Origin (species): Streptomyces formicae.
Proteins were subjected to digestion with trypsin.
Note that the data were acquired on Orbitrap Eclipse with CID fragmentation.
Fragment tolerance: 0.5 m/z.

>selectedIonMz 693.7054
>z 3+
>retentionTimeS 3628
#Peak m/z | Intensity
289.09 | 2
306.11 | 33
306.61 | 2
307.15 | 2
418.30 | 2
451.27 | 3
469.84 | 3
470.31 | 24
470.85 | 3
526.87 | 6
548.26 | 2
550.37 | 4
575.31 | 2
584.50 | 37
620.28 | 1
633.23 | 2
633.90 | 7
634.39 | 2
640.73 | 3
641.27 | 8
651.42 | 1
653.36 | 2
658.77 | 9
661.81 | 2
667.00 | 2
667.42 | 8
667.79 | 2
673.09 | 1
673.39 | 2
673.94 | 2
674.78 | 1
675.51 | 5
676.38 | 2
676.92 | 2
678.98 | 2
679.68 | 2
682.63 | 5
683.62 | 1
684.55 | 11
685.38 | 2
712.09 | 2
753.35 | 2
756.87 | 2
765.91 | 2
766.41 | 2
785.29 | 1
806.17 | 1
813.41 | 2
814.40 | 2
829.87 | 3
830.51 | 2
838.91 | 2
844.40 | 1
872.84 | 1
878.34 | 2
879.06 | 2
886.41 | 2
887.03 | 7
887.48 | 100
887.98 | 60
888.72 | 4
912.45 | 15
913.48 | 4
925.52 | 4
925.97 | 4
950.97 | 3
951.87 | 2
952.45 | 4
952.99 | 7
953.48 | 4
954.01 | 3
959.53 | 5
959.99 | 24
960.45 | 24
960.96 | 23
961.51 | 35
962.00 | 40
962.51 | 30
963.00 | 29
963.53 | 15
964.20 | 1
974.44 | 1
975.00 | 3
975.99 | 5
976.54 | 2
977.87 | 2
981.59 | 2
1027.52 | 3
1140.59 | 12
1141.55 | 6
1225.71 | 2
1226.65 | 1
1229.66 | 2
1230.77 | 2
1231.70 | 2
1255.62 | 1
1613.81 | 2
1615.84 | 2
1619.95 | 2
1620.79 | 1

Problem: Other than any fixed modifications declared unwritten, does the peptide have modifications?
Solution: Yes. Present: a TMTpro tag on the N-terminus and a TMTpro tag on K2.

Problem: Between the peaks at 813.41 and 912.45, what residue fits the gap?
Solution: The distance between the peaks is 99.04, which fits the residue mass of valine (V), 99.07.

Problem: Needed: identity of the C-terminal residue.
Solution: Arginine [R].

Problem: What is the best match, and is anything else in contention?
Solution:
- (tmtpro)-SK(tmtpro)DLDVTYQDMR [99%]

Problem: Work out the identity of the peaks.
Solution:
  306.11 y2
  813.41 y6
  912.45 y7
  1027.52 y8
  1140.59 y9
  470.31 b3^2
  526.87 b4^2
  584.50 b5^2
  633.90 b6^2
  684.55 b7^2
  765.91 b8^2
  887.48 b10^2
  952.99 b11^2
  289.09 y2-17
  675.51 b7-18^2
  913.48 y7 iso1
  1141.55 y9 iso1